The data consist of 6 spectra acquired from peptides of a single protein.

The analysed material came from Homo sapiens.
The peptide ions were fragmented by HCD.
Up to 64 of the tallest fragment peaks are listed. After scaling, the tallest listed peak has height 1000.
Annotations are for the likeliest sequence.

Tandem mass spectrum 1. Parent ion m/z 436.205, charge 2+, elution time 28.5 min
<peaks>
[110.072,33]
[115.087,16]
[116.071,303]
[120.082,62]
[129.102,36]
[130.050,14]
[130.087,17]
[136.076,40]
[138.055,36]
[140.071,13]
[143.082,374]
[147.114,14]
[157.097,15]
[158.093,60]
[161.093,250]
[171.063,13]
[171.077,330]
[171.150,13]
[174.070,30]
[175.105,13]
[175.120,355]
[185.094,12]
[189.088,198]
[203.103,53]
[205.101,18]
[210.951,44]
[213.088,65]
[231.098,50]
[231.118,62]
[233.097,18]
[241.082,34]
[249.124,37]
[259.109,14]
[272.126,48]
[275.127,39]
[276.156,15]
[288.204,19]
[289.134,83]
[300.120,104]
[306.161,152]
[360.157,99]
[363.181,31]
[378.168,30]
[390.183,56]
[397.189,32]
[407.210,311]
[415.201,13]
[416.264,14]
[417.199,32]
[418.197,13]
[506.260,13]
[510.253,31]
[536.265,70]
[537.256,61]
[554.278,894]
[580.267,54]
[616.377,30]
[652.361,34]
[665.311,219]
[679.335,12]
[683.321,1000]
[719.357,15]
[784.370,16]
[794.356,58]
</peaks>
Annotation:
y1 175.12
y2 306.16
y3 407.21
y4 554.28
y5 683.32
y6 784.37
b2 189.09
y1-NH3 158.09
y2-NH3 289.13
y3-NH3 390.18
y4-H2O 536.27
y4-NH3 537.26
y5-H2O 665.31
b2-H2O 171.08
b3-H2O 300.12
a2 161.09
TE-CO internal 203.10
TM-CO internal 205.10
TE-H2O internal 213.09
TE internal 231.10
TM internal 233.10
FT internal 249.12
TEF-H2O internal 360.16
TEF internal 378.17
imm F 120.08
Proposed peptide: STEFTMR
Assignment confidence: near certain

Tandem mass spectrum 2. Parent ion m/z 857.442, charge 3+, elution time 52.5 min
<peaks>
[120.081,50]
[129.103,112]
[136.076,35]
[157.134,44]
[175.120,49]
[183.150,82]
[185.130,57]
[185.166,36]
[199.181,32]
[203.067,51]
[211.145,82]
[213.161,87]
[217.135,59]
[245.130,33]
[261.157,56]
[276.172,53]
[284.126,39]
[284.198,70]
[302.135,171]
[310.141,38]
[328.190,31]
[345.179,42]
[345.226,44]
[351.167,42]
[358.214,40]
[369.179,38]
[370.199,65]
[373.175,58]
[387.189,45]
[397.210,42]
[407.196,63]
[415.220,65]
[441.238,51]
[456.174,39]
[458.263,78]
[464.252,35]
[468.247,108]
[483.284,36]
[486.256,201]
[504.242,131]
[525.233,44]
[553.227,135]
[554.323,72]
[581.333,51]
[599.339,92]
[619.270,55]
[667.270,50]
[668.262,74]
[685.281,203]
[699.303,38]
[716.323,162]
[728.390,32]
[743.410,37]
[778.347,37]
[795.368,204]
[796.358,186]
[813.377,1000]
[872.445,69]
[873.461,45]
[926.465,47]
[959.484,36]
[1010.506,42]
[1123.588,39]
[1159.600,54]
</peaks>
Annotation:
y2 261.16
y4 504.24
y5 619.27
y5^2 310.14
y6 716.32
y7 813.38
y7^2 407.20
y8 926.47
b2 203.07
b3 302.14
b4 415.22
b5 486.26
b6 599.34
y1-H2O 129.10
y3-NH3 373.18
y6-NH3 699.30
y7-H2O 795.37
y7-NH3 796.36
b3-H2O 284.13
b4-H2O 397.21
b5-H2O 468.25
b6-H2O 581.33
a5 458.26
LA-CO internal 157.13
LP-CO internal 183.15
LA internal 185.13
VL-CO internal 185.17
LP internal 211.15
VL internal 213.16
FK internal 276.17
VLA internal 284.20
DVL internal 328.19
PIF internal 358.21
PDNE internal 456.17
PPDNE internal 553.23
PPDNEN internal 667.27
PIFKQE internal 743.41
imm F 120.08
Proposed peptide: SDVLALPIFKQEESSLPPDNENK
Assignment confidence: near certain

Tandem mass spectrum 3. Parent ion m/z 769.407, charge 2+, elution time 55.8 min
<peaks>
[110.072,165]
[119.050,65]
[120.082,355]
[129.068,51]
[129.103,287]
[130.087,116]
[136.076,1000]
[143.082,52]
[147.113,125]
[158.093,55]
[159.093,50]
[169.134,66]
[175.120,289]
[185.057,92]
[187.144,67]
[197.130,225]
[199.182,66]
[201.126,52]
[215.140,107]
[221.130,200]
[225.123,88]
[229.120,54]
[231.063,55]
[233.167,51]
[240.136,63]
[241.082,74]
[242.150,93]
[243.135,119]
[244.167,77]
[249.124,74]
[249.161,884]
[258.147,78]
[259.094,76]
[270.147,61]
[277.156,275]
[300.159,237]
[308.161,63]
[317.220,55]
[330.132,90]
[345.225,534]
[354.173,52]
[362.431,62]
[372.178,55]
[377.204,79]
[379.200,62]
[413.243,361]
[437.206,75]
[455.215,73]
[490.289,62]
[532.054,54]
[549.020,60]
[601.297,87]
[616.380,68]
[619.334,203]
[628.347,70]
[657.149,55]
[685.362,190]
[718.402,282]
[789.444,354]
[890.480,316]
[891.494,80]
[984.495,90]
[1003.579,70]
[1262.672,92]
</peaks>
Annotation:
y1 147.11
y3 377.20
y4 490.29
y5 619.33
y6 718.40
y7 789.44
y8 890.48
y9 1003.58
b2 277.16
b11 1262.67
y1-H2O 129.10
y1-NH3 130.09
y2-H2O 258.15
a2 249.16
LT-CO internal 187.14
LT-H2O internal 197.13
VE-CO internal 201.13
LT internal 215.14
LE-H2O internal 225.12
VE internal 229.12
EE-H2O internal 241.08
LE internal 243.14
EE internal 259.09
AVE internal 300.16
LEE internal 372.18
AVEL internal 413.24
imm Y 136.08
Proposed peptide: YLEELTAVELTEK
Assignment confidence: near certain

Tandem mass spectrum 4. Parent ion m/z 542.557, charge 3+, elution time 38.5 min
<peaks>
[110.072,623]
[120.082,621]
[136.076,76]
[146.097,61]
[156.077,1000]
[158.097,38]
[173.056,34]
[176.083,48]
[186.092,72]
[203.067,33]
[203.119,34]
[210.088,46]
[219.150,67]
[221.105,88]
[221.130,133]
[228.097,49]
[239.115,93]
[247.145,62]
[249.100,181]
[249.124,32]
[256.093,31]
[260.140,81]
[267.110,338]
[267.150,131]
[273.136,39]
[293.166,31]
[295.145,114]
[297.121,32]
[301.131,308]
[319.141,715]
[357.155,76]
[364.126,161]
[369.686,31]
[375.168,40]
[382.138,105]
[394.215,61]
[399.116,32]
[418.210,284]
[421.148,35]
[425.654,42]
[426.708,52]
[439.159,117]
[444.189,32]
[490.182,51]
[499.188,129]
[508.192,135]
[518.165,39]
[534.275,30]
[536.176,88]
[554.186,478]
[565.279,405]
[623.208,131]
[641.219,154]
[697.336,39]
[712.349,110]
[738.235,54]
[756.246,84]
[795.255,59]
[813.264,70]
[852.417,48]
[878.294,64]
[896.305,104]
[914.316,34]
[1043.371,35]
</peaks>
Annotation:
y1 156.08
y2 319.14
y3 418.21
y4 565.28
y5 712.35
b2 267.11
b3 382.14
b4 439.16
b5 554.19
b6 641.22
b7 756.25
b8 813.26
b9 914.32
y2-H2O 301.13
y7-H2O^2 426.71
b2-H2O 249.10
b3-H2O 364.13
b4-H2O 421.15
b5-H2O 536.18
b6-H2O 623.21
b7-H2O 738.24
b8-H2O 795.26
b9-H2O 896.31
b10-H2O 1043.37
a2 239.12
DG internal 173.06
DS internal 203.07
FV-CO internal 219.15
TF-CO internal 221.13
FV internal 247.15
TF internal 249.12
FF-CO internal 267.15
FF internal 295.15
FFV internal 394.22
imm H 110.07
imm F 120.08
imm Y 136.08
Proposed peptide: HEDGDSN(+0.98)GTFFVYH
Assignment confidence: near certain

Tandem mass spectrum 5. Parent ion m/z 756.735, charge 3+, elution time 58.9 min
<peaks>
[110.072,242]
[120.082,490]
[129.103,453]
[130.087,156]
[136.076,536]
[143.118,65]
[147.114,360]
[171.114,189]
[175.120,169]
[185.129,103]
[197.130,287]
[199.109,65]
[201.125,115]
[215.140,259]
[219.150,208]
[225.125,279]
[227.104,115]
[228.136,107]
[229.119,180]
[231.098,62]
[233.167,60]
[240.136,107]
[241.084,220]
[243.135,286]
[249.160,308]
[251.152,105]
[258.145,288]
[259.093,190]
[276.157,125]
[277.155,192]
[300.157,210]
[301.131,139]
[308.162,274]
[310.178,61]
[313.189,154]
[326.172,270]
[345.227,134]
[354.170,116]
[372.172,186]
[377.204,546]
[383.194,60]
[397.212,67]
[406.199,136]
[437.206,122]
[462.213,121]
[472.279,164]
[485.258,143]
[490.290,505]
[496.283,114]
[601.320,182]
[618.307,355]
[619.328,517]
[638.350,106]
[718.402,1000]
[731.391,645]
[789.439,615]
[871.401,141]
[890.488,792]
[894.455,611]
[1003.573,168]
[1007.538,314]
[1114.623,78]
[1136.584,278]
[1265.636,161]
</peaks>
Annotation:
y1 147.11
y2 276.16
y3 377.20
y4 490.29
y5 619.33
y6 718.40
y7 789.44
y8 890.49
y9 1003.57
b5 618.31
b6 731.39
b7 894.46
b8 1007.54
b9 1136.58
b10 1265.64
y1-H2O 129.10
y1-NH3 130.09
y2-H2O 258.15
y4-H2O 472.28
y5-H2O 601.32
a2 219.15
AV-CO internal 143.12
AV internal 171.11
AI internal 185.13
LT-H2O internal 197.13
VE-CO internal 201.13
LT internal 215.14
LE-H2O internal 225.13
VE internal 229.12
TE internal 231.10
EE-H2O internal 241.08
LE internal 243.14
IY-CO internal 249.16
EE internal 259.09
IY internal 277.16
AVE internal 300.16
YH internal 301.13
YHA internal 372.17
YLE internal 406.20
imm H 110.07
imm F 120.08
imm Y 136.08
Proposed peptide: FVYHAIYLEELTAVELTEK
Assignment confidence: near certain

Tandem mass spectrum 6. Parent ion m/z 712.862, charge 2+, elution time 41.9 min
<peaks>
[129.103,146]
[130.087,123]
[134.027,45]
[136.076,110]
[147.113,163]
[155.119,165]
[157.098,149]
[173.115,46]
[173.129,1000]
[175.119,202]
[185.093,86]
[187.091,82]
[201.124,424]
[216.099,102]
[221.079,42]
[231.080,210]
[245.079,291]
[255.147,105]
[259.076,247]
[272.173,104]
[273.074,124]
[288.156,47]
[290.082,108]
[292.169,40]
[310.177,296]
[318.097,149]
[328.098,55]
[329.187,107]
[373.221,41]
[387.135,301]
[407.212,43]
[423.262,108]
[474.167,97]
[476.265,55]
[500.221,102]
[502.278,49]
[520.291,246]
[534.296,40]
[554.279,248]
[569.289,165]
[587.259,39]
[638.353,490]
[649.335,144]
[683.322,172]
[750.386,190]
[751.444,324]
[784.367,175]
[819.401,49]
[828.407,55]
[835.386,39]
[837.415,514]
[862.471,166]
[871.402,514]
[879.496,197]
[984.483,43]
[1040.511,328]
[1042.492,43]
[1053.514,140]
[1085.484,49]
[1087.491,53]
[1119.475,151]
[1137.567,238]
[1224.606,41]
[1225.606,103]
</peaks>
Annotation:
y1 147.11
y2 310.18
y3 423.26
y5 638.35
y6 751.44
y8 1040.51
y9 1137.57
y9^2 569.29
y10 1224.61
b2 201.12
b3 288.16
y1-H2O 129.10
y1-NH3 130.09
y2-H2O 292.17
y4-NH3 534.30
y7-H2O 862.47
a2 173.13
PC(+57.02)Q(+0.98) internal 387.14
SPC(+57.02)Q(+0.98) internal 474.17
PC(+57.02)Q(+0.98)I internal 500.22
imm Y 136.08
Proposed peptide: SISPC(+57.02)Q(+0.98)ISQIYK
Assignment confidence: near certain

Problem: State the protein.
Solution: Alpha-globin transcription factor CP2 (TFCP2, Q12800).

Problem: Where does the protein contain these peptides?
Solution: SDVLALPIFKQEESSLPPDNENK (41-63), STEFTMR (193-199), HEDGDSNGTFFVYH (415-428), FVYHAIYLEELTAVELTEK (425-443), YLEELTAVELTEK (431-443), SISPCQISQIYK (449-460).

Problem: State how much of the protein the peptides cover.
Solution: 71 of 502 residues, which is 14%.